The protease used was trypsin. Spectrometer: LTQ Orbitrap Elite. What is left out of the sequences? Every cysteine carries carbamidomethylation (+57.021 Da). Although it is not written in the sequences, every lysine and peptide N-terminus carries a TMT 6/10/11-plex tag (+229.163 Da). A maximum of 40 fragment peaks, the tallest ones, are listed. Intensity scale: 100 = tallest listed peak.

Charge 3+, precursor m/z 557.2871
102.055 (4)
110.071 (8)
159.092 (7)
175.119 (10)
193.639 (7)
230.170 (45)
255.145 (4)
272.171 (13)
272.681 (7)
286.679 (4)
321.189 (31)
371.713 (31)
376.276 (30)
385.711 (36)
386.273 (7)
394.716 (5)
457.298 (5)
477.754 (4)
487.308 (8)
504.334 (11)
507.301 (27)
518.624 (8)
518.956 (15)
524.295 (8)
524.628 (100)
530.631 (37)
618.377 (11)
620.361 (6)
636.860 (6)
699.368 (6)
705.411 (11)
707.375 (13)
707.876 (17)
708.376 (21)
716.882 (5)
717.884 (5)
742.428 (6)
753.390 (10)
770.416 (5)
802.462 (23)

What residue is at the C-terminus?
K, that is, lysine.

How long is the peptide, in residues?
Residue count: 9.

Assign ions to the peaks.
376.276 y1 +K
504.334 y2 +Q
618.377 y3 +N
705.411 y4 +S
802.462 y5 +P
386.273 b1 +R
193.639 b1++
286.679 b2++ +W
487.308 y2-NH3
321.189 b3-H3PO4++
770.416 b4-H3PO4
385.711 b4-H3PO4++
477.754 b6-H3PO4++
524.628 prec-H3PO4+++
102.055 imm(E)
159.092 imm(W)
230.170 whole tag

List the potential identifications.
RWS[Phospho]EPSNQK (firm, 99%)

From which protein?
phosphatidate phosphatase (Lpin3, A0A8I6AUU1), residues 402 to 410.

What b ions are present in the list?
b1 and b2.

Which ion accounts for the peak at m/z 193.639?
The ion b1++ accounts for m/z 193.639: the first residue (R), charge 2+.

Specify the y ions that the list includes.
y1, y2, y3, y4 and y5.